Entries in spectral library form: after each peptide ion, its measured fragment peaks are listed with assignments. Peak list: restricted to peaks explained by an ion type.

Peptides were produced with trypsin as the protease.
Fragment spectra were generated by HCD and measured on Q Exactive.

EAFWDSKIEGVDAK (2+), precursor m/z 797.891
[
120.081,994 = Imm-F
129.102,658 = y1-H2O
130.086,328 = y1-NH3
147.113,671 = y1
159.092,630 = Imm-W
173.092,364 = a2
183.076,188 = b2-H2O
200.139,128 = y2-H2O
201.087,784 = b2
216.134,90 = int SK
218.150,999 = y2
302.113,113 = int WD
306.160,145 = int FW-CO
330.145,120 = b3-H2O
333.177,316 = y3
334.155,147 = int FW
348.155,309 = b3
449.181,168 = int FWD
489.267,328 = y5
516.224,80 = b4-H2O
618.309,181 = y6
624.317,250 = y11++
697.851,233 = y12++
731.392,306 = y7
788.884,230 = precursor-H2O++
859.488,133 = y8
946.520,380 = y9
1043.537,96 = y10-H2O
1061.547,570 = y10
1247.627,304 = y11
1377.630,87 = b12
]
Estimated confidence: confident, 99%

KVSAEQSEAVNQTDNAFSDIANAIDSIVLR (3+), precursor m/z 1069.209
[
230.077,52 = int DN
243.108,131 = int NQ
258.108,49 = int EQ
288.119,78 = int SAE
288.202,219 = y2
301.114,51 = int DNA
316.150,48 = int SDI
350.135,58 = int FSD
386.239,52 = b4
387.187,64 = int VSAE
387.271,249 = y3
402.161,74 = int TDNA
416.176,59 = int SAEQ
459.183,70 = int NQTD
500.356,62 = y4
515.283,95 = b5
587.387,461 = y5
636.315,54 = b12++
643.341,105 = b6
702.414,428 = y6
730.376,64 = b7
815.498,442 = y7
828.385,140 = b16-NH3++
836.891,339 = b16++
859.415,219 = b8
886.534,311 = y8
930.453,269 = b9
983.555,63 = y9-NH3
1000.578,703 = y9
1011.516,52 = b10-H2O
1029.521,568 = b10
1054.587,93 = y10-NH3
1071.615,999 = y10
1143.567,148 = b11
1184.700,265 = y11
1254.598,50 = b12-NH3
1271.622,144 = b12
1299.726,265 = y12
1369.742,67 = y13-NH3
1372.658,72 = b13
1386.759,780 = y13
1487.704,91 = b14
1516.808,55 = y14-NH3
1533.826,403 = y14
1601.733,55 = b15
1604.867,89 = y15
1672.774,95 = b16
1718.904,69 = y16
1833.925,86 = y17
]
Estimated confidence: confident, 99%

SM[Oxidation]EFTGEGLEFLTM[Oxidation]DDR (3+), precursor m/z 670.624
[
143.118,120 = int GL-CO
171.113,117 = int GL
175.119,372 = y1
187.071,155 = int GE
215.139,232 = int LT
231.113,98 = int FT-H2O
233.165,173 = int FL-CO
235.075,320 = b2
243.134,267 = int LE
244.093,109 = int GEG
249.124,170 = int FT
261.160,71 = int FL
277.118,101 = int EF
290.146,634 = y2
300.119,80 = b3-CH4SO
300.155,92 = int EGL
327.132,154 = y5++
345.141,60 = int TGEG
364.117,260 = b3
374.669,61 = y6-H2O++
405.173,194 = y3
448.203,68 = y7-H2O++
457.208,60 = y7++
483.191,59 = a4
488.210,132 = y4-CH4SO
511.186,123 = b4
552.209,278 = y4
589.258,667 = y5-CH4SO
594.223,81 = b5-H2O
612.233,110 = b5
651.244,61 = b6-H2O
653.256,999 = y5
702.342,361 = y6-CH4SO
748.329,59 = y6-H2O
766.340,488 = y6
798.298,60 = b7
837.309,198 = b8-H2O
849.410,438 = y7-CH4SO
855.319,287 = b8
913.409,471 = y7
950.392,96 = b9-H2O
968.405,89 = b9
978.454,237 = y8-CH4SO
1024.438,71 = y8-H2O
1042.452,248 = y8
1079.435,75 = b10-H2O
1097.447,122 = b10
]
Estimated confidence: confident, 99%

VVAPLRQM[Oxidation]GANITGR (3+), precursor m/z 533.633
[
143.118,38 = int VA-CO
171.113,41 = int VA
171.149,999 = a2
175.119,77 = y1
199.144,596 = b2
215.114,23 = y2-NH3
232.140,85 = y2
270.181,56 = b3
316.162,37 = y3-NH3
333.188,86 = y3
443.907,145 = y12+++
446.272,30 = y4
560.318,69 = y5
584.830,40 = y11-CH4SO++
616.830,87 = y11++
624.844,39 = b12-H2O++
631.348,24 = y6
633.357,432 = y12-CH4SO++
656.843,42 = y12-NH3++
665.356,446 = y12++
665.857,457 = y12++ isotope
668.875,946 = y13-CH4SO++
688.374,44 = y7
691.869,23 = y13-H2O++
692.365,61 = y13-NH3++
700.874,758 = y13++
718.411,140 = y14-CH4SO++
718.911,151 = y14-CH4SO++ isotope
750.410,118 = y14++
750.910,123 = y14++ isotope
771.409,25 = y8-CH4SO
899.467,29 = y9-CH4SO
]
Estimated confidence: confident, 99%